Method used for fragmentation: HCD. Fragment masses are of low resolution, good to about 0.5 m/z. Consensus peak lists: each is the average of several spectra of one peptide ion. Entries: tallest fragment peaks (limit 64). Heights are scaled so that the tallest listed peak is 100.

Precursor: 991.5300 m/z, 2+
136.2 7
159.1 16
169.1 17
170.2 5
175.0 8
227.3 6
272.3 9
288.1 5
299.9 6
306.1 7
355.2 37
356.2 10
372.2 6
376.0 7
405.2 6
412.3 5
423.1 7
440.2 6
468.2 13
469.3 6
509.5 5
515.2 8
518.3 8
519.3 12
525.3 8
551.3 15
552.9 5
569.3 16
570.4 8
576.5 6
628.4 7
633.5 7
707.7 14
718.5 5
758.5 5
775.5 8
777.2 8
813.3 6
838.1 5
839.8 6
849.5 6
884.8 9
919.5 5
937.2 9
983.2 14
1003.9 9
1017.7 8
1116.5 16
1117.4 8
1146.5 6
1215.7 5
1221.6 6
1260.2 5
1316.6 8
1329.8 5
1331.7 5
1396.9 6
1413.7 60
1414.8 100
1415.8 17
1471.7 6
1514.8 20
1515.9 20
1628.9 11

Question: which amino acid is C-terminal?
R, arginine.

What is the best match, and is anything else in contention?
* PAWLTPTVNNIAADLMVR - 99%

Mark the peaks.
ion	m/z
imm(W)	159.1
b2	169.1
y1	175.0
b3	355.2
b3 M+1	356.2
y3	405.2
a4	440.2
b4	468.2
y4	518.3
b5-H2O	551.3
b5	569.3
y5	633.5
y13++	707.7
y7	775.5
b8-NH3	849.5
y10	1116.5
y10 M+1	1117.4
y11	1215.7
y12	1316.6
b13-H2O	1331.7
y13-NH3	1396.9
y13	1413.7
y14	1514.8
y14 M+1	1515.9

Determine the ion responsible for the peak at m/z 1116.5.
Assignment for m/z 1116.5: y10, i.e. the last 10 residues (NNIAADLMVR), charge 1+.

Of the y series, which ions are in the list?
y1, y3, y4, y5, y7, y10, y11, y12, y13 and y14.